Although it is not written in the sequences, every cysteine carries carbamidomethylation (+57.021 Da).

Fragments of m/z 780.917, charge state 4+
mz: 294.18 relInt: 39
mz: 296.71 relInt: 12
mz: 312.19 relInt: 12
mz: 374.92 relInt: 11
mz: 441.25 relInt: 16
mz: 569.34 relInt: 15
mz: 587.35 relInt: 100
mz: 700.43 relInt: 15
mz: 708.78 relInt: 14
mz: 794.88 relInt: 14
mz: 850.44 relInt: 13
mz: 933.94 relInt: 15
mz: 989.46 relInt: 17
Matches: {"KLTMLESPLEGISHYHINLDETQVPKK": 0.60, "another sequence or form": 0.40}
Assigned peaks:
700.43 → y_6
587.35 → b_5
294.18 → b_5^2+
850.44 → b_15^2+
569.34 → b_5-H2O

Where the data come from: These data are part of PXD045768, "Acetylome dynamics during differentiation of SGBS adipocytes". Sample source (organism): Homo sapiens. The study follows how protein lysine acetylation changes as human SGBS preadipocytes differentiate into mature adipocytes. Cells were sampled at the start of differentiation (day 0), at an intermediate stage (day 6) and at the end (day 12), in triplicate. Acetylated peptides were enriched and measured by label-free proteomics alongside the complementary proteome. Recorded for this sample: strain: SGBS; material: differentiating adipocytes (cells); treatment: adipogenic differentiation; extract: acetyl-lysine immunoaffinity enriched peptides. Digestion of the proteins employed trypsin. Spectra were acquired on Q Exactive HF.